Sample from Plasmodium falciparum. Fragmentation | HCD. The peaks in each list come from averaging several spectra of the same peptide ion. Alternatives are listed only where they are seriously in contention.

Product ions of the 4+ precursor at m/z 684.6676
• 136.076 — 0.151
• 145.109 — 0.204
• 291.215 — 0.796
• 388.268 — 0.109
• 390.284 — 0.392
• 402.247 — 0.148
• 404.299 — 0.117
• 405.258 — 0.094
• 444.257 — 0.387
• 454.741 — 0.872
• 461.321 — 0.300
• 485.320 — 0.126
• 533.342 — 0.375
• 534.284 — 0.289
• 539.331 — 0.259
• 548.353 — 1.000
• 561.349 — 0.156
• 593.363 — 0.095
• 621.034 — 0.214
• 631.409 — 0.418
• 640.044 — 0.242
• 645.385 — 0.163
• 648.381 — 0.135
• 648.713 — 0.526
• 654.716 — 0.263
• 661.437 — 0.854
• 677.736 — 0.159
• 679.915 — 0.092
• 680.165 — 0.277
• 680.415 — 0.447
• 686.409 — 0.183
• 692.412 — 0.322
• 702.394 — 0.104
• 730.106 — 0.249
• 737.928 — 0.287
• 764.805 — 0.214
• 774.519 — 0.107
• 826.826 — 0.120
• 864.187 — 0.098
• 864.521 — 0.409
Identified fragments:
ion	m/z
y1 +K[iTRAQ4plex]	291.215
y2 +V	390.284
y3 +A	461.321
y4 +S	548.353
y5 +L	661.437
y6 +I	774.519
y9++ +K[iTRAQ4plex]NT	631.409
y12+++ +K[iTRAQ4plex]ED	593.363
y15+++ +K[iTRAQ4plex]IE	764.805
y17+++ +AD	826.826
b3 +[iTRAQ4plex]-LAD	444.257
b8++	680.415
b9++ +D	737.928
b11+++ +K[iTRAQ4plex]N	621.034
b12+++ +T	654.716
b13+++ +I	692.412
b14+++ +L	730.106
y10-H2O++	679.915
prec-H2O++++	680.165
int EK[iTRAQ4plex]	402.247
cleaved tag	145.109
Top candidate: [iTRAQ4plex]-LADK[iTRAQ4plex]IEK[iTRAQ4plex]EDK[iTRAQ4plex]NTILSAVK[iTRAQ4plex]
Match probability: 99%
Modified residues: an iTRAQ 4-plex tag on the N-terminus, an iTRAQ 4-plex tag on K4, an iTRAQ 4-plex tag on K7, an iTRAQ 4-plex tag on K10 and an iTRAQ 4-plex tag on K18
Formula: C108[13C]15H215N28[15N]5O35
Calculated monoisotopic mass: 2734.6413 Da
Explained intensity: 61%
Residues the ladder does not order: A2-D3, K4-E6, K7-E8, K10-N11